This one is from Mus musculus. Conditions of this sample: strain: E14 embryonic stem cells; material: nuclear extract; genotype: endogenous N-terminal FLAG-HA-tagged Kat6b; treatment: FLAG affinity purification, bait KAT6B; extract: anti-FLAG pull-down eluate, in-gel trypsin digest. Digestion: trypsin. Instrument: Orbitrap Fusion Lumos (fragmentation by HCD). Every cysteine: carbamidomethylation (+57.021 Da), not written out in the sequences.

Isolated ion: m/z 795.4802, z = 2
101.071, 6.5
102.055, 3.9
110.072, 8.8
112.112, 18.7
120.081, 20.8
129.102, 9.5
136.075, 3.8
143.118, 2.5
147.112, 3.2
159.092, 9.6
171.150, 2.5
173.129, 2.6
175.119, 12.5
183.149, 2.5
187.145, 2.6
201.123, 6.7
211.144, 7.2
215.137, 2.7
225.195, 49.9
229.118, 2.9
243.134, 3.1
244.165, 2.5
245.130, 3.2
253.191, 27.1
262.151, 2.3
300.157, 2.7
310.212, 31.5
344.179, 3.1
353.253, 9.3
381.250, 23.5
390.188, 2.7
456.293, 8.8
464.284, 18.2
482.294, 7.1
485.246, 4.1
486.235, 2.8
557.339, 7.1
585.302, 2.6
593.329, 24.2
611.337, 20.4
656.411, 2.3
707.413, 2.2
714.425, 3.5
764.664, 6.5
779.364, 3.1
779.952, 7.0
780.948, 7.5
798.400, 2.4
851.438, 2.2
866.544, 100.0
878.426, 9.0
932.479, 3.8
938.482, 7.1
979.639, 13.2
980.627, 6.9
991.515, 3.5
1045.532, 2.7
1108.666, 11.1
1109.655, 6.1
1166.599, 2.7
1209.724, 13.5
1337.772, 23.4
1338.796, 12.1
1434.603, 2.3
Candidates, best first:
1) (+26.02)-LLGATELPIVTPALR (prob. 90%)
Mods: an acetaldehyde adduct on the N-terminus | Monoisotopic mass: 1588.9552 Da | Intensity explained: 71% | Protein match: Importin subunit alpha-1 (Kpna2, P52293) | Protein positions: 301-315 | Precursor neutral mass: 1588.946 Da
Matched peaks:
mz,ion
102.055,Imm-E
112.112,a1
173.129,internal-VT-CO
175.119,y1
183.149,internal-LP-CO
201.123,internal-VT
211.144,internal-LP
215.137,internal-EL-CO
225.195,a2
243.134,internal-EL
253.191,b2
310.212,b3
344.179,internal-TEL
353.253,a4
381.250,b4
456.293,y4
464.284,b5-H2O
482.294,b5
557.339,y5
593.329,b6-H2O
611.337,b6
656.411,y6
866.544,y8
979.639,y9
1108.666,y10
1209.724,y11
1337.772,y13